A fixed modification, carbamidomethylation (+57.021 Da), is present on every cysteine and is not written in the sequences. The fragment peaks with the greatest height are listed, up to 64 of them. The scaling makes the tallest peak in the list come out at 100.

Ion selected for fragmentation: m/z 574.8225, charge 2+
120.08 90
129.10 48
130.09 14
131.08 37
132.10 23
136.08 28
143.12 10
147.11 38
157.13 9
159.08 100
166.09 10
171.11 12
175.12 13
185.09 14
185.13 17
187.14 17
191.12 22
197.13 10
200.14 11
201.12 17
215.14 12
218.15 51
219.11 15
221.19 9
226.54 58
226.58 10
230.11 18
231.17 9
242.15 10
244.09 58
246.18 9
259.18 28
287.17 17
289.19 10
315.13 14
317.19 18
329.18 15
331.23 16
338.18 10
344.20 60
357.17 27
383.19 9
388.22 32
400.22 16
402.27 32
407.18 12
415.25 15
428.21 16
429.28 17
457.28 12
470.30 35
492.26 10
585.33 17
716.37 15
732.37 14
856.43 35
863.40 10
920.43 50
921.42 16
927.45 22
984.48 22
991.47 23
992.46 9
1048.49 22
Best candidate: AFMGIITPSVL 0.75
Marked peaks: F immonium = 120.08, y1 = 132.10, a2 = 191.12, b2 = 219.11, y2 = 231.17, b4 = 407.18, y4 = 415.25, b7-H2O = 716.37

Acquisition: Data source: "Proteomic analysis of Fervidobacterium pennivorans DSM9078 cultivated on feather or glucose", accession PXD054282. The sample originates from Fervidobacterium pennivorans DSM 9078. Sample conditions: strain: DSM 9078; genome: CP003260. Digestion of the proteins employed trypsin. The mass spectrometer was Orbitrap Exploris 480.